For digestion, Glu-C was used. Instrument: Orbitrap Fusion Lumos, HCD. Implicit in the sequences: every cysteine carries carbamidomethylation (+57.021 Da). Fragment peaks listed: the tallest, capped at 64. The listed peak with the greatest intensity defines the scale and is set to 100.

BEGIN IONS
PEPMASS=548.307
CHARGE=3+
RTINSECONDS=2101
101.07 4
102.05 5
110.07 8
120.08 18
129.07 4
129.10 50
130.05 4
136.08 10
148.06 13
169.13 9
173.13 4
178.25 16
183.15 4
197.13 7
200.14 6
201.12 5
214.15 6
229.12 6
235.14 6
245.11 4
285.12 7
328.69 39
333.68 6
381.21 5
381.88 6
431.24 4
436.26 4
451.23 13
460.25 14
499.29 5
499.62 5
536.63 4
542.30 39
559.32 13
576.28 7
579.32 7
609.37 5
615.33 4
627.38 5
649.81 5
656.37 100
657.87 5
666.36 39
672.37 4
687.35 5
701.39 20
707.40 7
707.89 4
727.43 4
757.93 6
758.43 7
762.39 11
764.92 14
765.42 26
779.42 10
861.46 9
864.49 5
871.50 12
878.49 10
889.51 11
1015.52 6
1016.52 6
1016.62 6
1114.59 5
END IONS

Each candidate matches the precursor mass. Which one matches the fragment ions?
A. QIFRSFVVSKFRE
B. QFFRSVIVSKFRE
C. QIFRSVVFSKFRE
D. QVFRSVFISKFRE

Choice A (QIFRSFVVSKFRE). b and y ions with a match: 11 for A, 8 for B, 7 for C and 6 for D.

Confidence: almost certain
Fragment matches: 101.07 = a1, 102.05 = immonium E, 120.08 = immonium F, 130.05 = y1-H2O, 148.06 = y1, 214.15 = a2, 333.68 = y5++, 381.21 = b6-H2O++, 451.23 = y3, 542.30 = precursor-H2O+++, 579.32 = y4, 615.33 = b5-NH3, 666.36 = y5, 701.39 = y11++, 757.93 = y12++, 758.43 = y12++ isotope, 762.39 = b6-NH3, 765.42 = y6, 779.42 = b6, 861.46 = b7-NH3, 864.49 = y7, 878.49 = b7